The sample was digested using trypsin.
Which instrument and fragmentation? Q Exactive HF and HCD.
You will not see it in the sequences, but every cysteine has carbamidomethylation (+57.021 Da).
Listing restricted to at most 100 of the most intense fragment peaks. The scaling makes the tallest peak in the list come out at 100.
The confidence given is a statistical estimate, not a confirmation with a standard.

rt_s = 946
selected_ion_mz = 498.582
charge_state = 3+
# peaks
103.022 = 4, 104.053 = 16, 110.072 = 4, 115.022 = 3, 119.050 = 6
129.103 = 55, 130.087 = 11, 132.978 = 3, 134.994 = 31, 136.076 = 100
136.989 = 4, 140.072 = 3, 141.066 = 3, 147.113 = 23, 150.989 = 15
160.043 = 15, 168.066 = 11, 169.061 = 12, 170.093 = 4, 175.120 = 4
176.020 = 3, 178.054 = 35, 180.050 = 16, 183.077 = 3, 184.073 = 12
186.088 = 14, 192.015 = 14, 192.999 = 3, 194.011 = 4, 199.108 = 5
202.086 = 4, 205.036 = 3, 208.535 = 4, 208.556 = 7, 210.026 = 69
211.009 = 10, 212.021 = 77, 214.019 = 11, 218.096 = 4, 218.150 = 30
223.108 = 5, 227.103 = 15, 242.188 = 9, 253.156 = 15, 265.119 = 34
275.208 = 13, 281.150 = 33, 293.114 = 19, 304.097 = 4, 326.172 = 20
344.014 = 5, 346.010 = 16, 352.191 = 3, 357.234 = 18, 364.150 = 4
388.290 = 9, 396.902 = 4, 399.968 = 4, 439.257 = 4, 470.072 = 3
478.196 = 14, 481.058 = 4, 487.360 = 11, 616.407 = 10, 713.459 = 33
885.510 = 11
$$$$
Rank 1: YEANMGDPEVLKK - 99%
Modifications: none | Monoisotopic mass: 1492.7232 Da | Share of listed intensity explained: 42% | Backbone bonds with an ion: 10 of 12 | Observed mass: 1492.724 Da | Residues the ladder does not order: Y1-E2, G6-D7
Marked peaks: 147.113 (y1 +K), 275.208 (y2 +K), 388.290 (y3 +L), 487.360 (y4 +V), 616.407 (y5 +E), 713.459 (y6 +P), 357.234 (y6^2), 885.510 (y8 +GD), 293.114 (b2 +YE), 364.150 (b3 +A), 478.196 (b4 +N), 129.103 (y1-H2O), 130.087 (y1-NH3), 265.119 (a2), 304.097 (internal MGD), 326.172 (internal PEV), 439.257 (internal PEVL), 104.053 (imm(M)), 136.076 (imm(Y))